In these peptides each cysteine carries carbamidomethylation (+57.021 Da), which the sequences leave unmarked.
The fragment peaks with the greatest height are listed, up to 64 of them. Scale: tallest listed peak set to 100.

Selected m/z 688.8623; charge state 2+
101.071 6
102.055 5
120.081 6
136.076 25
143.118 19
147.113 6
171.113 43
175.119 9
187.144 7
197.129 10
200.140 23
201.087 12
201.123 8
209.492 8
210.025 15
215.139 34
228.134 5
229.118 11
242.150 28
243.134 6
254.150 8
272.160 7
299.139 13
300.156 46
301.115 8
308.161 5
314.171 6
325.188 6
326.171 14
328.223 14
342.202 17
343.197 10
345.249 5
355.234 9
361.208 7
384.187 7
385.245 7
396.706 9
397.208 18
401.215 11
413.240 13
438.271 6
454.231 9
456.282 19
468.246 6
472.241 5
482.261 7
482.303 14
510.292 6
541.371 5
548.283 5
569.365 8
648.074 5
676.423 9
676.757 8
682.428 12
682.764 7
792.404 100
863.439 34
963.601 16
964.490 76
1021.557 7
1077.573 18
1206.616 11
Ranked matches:
  VAEITAPFFPER [99%]
Explained intensity: 54%
Bond coverage: 8 of 11
From protein: Urease accessory protein UreE (ureE, P73462)
Protein positions: 125-136
Neutral mass: 1375.710 Da
Residues whose order the peaks leave open: V1-A2, P7-F8, P10-E11
Peak assignments:
immonium E	102.055
immonium F	120.081
a(2)	143.118
b(2)	171.113
y(1)	175.119
internal-IT-CO	187.144
internal-IT-H2O	197.129
internal-AE	201.087
internal-IT	215.139
internal-EI	243.134
a(3)	272.160
b(3)	300.156
internal-AEI	314.171
y(3)-NH3	384.187
a(4)	385.245
y(6)^2+	396.706
y(3)	401.215
b(4)	413.240
y(4)	548.283
y(6)	792.404
y(7)	863.439
y(8)	964.490
y(9)	1077.573
y(10)	1206.616

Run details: Organism(s): Synechocystis sp. PCC 6803 substr. GT-I. Sample conditions: strain: PCC 6803 substrain GT-I; material: cells; medium: BG-11; setting: turbidostat photobioreactor, artificial day-night light regime, 7% CO2. For digestion, trypsin was used. Acquisition: HCD on Q Exactive HF.